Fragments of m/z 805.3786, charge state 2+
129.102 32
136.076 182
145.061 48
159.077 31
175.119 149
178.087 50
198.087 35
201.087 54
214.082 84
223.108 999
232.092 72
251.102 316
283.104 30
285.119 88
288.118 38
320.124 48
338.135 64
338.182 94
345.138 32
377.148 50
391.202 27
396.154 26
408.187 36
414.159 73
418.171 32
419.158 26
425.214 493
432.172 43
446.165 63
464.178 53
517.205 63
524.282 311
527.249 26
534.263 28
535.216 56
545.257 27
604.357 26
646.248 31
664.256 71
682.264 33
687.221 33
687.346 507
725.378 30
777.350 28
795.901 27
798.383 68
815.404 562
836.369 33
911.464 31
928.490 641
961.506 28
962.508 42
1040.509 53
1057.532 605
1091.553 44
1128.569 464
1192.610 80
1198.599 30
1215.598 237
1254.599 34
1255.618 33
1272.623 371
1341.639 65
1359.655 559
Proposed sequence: SYSGSAELQYVSYR
Estimated probability: 0.99
Modified residues: none; Chemical formula: C71H104N18O25; Monoisotopic mass: 1608.7420 Da; Precursor mass error: +0.4 ppm; Intensity explained: 87%; Bond coverage: 12 of 13; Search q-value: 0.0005; Measured neutral mass: 1608.743 Da; Order not shown by the fragments: S1-Y2
Peak annotations:
129.102 32 ?
136.076 182 Imm-Y
145.061 48 internal SG
159.077 31 internal SA
175.119 149 y1
178.087 50 ?
198.087 35 ?
201.087 54 internal AE
214.082 84 internal SGS-H2O
223.108 999 a2
232.092 72 internal SGS
251.102 316 b2
283.104 30 ?
285.119 88 ?
288.118 38 internal SAE
320.124 48 b3-H2O
338.135 64 b3
338.182 94 y2
345.138 32 internal GSAE
377.148 50 b4-H2O
391.202 27 ?
396.154 26 ?
408.187 36 y3-NH3
414.159 73 ?
418.171 32 ?
419.158 26 ?
425.214 493 y3
432.172 43 ?
446.165 63 ?
464.178 53 b5-H2O
517.205 63 ?
524.282 311 y4
527.249 26 ?
534.263 28 ?
535.216 56 b6-H2O
545.257 27 ?
604.357 26 ?
646.248 31 ?
664.256 71 b7-H2O
682.264 33 b7
687.221 33 ?
687.346 507 y5
725.378 30 ?
777.350 28 ?
795.901 27 ?
798.383 68 y6-NH3
815.404 562 y6
836.369 33 ?
911.464 31 y7-NH3
928.490 641 y7
961.506 28 ?
962.508 42 ?
1040.509 53 y8-NH3
1057.532 605 y8
1091.553 44 ?
1128.569 464 y9
1192.610 80 ?
1198.599 30 ?
1215.598 237 y10
1254.599 34 ?
1255.618 33 ?
1272.623 371 y11
1341.639 65 y12-H2O
1359.655 559 y12

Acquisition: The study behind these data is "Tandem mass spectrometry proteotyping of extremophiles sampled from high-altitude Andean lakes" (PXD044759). Sample conditions: organism: unclassified Chromatiaceae bacterium; strain: isolate SS13; material: cells. Digest: trypsin. The measurements were made on Q Exactive HF.